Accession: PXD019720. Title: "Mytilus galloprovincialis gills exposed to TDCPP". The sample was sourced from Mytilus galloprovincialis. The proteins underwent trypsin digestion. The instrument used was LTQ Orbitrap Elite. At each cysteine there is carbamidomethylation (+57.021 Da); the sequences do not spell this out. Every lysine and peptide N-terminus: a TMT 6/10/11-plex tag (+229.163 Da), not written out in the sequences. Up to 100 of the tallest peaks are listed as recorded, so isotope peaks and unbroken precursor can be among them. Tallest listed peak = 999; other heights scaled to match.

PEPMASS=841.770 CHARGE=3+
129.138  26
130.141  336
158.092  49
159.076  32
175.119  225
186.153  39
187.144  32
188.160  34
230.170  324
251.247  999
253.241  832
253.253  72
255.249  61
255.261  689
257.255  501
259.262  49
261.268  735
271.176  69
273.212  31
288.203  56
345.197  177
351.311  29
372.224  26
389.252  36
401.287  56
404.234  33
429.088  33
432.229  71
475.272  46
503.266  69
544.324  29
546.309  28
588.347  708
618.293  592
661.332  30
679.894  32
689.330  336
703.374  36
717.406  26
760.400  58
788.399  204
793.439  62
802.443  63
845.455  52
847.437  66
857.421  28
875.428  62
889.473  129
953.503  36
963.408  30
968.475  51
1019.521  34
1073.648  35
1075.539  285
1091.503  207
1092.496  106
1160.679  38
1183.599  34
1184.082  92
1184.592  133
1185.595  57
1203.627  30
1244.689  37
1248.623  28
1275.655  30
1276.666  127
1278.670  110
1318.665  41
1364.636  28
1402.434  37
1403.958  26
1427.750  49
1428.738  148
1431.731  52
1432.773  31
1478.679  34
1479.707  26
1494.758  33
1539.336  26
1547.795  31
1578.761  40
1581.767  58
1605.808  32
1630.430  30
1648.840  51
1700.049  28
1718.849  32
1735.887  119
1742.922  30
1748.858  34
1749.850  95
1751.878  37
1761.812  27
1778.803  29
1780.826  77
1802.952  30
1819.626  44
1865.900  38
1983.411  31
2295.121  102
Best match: DSADAVSTDKGESVDAQTLR
Conf.: 0.99
Alternatives: none
Mods: only the fixed ones | Monoisotopic mass: 2522.2866 Da | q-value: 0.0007 | Protein: ODAD1 central coiled coil region domain-containing protein (MGAL_10B011298, A0A8B6CX54) | Position in protein: 138-157 | Species: Mytilus galloprovincialis | Precursor neutral mass: 2522.288 Da | Stretches of unproven order: T8-D9, G11-E12, A16-Q17
What each peak is:
175.119	y1
288.203	y2
389.252	y3
588.347	y5
703.374	y6
802.443	y7
889.473	y8
1075.539	y10
1735.887	y14
953.503	y16²⁺
345.197	b1
432.229	b2
503.266	b3
618.293	b4
689.330	b5
788.399	b6
875.428	b7
1091.503	b9
968.475	b15²⁺
158.092	y1-NH3
271.176	y2-NH3
372.224	y3-NH3
857.421	b7-H2O
1431.731	b10-NH3
404.234	a2
475.272	a3
661.332	a5
760.400	a6
847.437	a7
230.170	intact tag
129.138	reporter ion
130.141	reporter ion